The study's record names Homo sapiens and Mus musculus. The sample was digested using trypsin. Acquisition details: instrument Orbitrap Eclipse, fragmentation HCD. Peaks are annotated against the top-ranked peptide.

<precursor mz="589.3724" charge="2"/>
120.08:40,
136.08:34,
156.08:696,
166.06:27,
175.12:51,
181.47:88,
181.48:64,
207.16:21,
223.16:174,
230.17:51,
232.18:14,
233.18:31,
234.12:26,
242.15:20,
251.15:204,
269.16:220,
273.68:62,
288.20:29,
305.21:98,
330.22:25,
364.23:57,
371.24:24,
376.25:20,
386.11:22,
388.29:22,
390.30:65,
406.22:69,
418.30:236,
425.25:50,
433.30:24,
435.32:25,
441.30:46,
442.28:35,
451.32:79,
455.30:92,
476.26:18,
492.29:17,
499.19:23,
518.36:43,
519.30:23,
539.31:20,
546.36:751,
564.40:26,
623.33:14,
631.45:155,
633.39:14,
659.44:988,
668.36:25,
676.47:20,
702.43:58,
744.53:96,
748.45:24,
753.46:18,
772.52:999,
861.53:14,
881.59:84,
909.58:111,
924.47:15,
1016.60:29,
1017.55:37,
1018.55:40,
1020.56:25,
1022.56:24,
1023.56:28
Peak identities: 772.52 [b4], 659.44 [b3], 546.36 [b2], 156.08 [y1], 418.30 [b1], 269.16 [y2], 251.15 [y2-H2O], 631.45 [a3], 909.58 [b5], 305.21 [whole tag], 744.53 [a4], 455.30 [b5++], 881.59 [a5], 406.22 [y3], 390.30 [a1], 364.23 [int ILH], 518.36 [a2], 519.30 [y4], 242.15 [int QI], 492.29 [int QILH]
Top candidate: (tmtpro)-LQILHIH
How sure: confident
Modifications: a TMTpro tag on the N-terminus | Elemental formula: C49[13C]7H93N13[15N]2O12 | Precursor error: -0.1 ppm | Cleavages seen: 6 of 6 | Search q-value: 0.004 | Observed mass: 1176.730 Da | Specificity: one end was not made by the enzyme | Residues whose order the peaks leave open: none